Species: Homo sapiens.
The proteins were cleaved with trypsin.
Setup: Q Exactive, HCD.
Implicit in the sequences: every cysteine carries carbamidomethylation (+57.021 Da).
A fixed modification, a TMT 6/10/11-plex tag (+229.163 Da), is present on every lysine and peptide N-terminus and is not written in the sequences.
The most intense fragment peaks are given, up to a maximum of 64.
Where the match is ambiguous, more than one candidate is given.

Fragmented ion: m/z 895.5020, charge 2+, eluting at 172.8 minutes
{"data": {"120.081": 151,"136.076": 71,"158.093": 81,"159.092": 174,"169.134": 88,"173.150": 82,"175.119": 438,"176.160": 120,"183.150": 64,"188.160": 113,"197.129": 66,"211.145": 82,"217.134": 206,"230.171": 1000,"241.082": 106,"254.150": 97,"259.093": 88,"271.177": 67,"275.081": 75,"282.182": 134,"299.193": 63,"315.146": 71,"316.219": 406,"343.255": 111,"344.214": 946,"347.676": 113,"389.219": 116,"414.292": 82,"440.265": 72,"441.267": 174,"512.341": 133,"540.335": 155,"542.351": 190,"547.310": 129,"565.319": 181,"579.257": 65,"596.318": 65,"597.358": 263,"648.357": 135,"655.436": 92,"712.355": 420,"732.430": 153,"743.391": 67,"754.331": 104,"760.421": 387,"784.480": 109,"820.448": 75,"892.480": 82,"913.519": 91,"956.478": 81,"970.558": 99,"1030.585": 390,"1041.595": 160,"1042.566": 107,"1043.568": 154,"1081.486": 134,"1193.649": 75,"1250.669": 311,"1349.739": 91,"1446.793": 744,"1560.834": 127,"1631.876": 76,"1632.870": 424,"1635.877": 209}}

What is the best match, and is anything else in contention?
* NPVGYPLAWQFLR (confidence 99%)

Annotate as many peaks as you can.
* 120.081 = immonium F
* 136.076 = immonium Y
* 158.093 = y1-17
* 159.092 = immonium W
* 169.134 = internal PV-28
* 175.119 = y1
* 183.150 = internal PL-28
* 197.129 = internal PV
* 211.145 = internal PL
* 230.171 = whole tag
* 254.150 = internal PVG
* 271.177 = y2-17
* 282.182 = internal PLA
* 315.146 = internal WQ
* 316.219 = a1
* 344.214 = b1
* 389.219 = internal QFL
* 441.267 = b2
* 512.341 = a3
* 540.335 = b3
* 596.318 = internal PLAWQ
* 597.358 = b4
* 732.430 = a5
* 743.391 = b5-17
* 760.421 = b5
* 820.448 = y6
* 970.558 = b7
* 1030.585 = y8
* 1041.595 = b8
* 1193.649 = y9
* 1250.669 = y10
* 1349.739 = y11
* 1446.793 = y12
Likely interfering peptide: IAQLEEELEEEQGNMEAMSDR [z=3] - b2 414.292, b3 542.351, y5 579.257, b4 655.436, b5 784.480, b6 913.519, b7 1042.566